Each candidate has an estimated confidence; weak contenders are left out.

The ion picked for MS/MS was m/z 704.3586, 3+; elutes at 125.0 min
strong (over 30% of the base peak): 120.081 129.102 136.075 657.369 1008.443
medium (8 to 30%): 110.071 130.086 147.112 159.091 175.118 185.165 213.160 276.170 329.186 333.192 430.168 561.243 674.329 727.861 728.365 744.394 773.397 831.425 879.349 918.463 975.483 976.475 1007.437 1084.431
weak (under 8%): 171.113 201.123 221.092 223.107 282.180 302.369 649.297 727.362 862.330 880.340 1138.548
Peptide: M[+15.9949]WNLIVLSYGSSSPALSNR
Estimated confidence: confident, 99%
Not ruled out: none found
PTMs: oxidation on M1
Theoretical neutral mass: 2110.0517 Da
Error: +1.1 ppm
Order not fixed by the main ion series: M1-L4, L7-S8, P14-N18
Fragment matches: 175.12: y1 | 657.37: y6 | 329.19: y6^2+ | 744.39: y7 | 831.43: y8 | 918.46: y9 | 975.48: y10 | 1138.55: y11 | 561.24: b4 | 674.33: b5 | 773.40: b6 | 727.36: y7-17 | 185.17: int. IV-28 | 201.12: int. LS | 213.16: int. IV | 221.09: int. YG | 282.18: int. PAL | 136.08: imm(Y) | 159.09: imm(W) | 976.48: y10 13C

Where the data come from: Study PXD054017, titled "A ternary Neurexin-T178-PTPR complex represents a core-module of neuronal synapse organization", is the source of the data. The study's record names Mus musculus and Rattus norvegicus. Sample details: material: brain membrane fraction; treatment: none (input membranes); method: Q Exactive HF-X, HCD top25. enzyme=trypsin. Note that fragmentation was by HCD.